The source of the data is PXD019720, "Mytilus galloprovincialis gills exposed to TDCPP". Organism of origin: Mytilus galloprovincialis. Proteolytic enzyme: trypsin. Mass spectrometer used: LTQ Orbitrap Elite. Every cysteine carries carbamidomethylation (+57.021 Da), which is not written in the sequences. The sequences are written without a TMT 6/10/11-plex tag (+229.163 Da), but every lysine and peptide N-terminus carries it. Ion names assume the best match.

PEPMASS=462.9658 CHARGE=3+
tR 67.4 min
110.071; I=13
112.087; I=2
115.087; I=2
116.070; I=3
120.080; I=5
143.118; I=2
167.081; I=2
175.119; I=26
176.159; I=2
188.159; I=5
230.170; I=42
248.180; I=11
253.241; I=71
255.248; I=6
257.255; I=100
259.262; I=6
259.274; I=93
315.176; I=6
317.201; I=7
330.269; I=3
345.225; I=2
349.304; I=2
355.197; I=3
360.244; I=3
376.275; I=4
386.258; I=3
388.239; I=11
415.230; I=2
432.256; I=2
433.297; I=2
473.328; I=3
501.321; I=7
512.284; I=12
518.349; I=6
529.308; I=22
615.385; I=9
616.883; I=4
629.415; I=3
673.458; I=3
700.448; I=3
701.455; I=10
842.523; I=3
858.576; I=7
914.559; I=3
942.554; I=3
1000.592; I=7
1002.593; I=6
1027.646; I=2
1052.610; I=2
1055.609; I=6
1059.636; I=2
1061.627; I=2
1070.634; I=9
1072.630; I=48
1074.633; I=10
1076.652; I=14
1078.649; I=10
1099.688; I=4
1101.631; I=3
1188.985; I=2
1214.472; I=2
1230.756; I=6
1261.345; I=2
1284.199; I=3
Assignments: 175.12 is y1, 345.23 is y3, 432.26 is y4, 529.31 is y5, 317.20 is b1, 388.24 is b2, 501.32 is b3, 858.58 is b4, 1099.69 is b7, 415.23 is y4-NH3, 512.28 is y5-NH3, 360.24 is a2, 473.33 is a3, 112.09 is immonium R-NH3, 230.17 is cleaved tag
Ranking:
1) SALKPSGLR, high, 99%
Mods: only the fixed ones
Theoretical neutral mass: 1385.8760 Da
Error: -0.3 ppm
Share of listed intensity explained: 22%
Backbone bonds with an ion: 8 of 8
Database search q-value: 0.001
Organism: Mytilus galloprovincialis
Residues the ladder does not order: none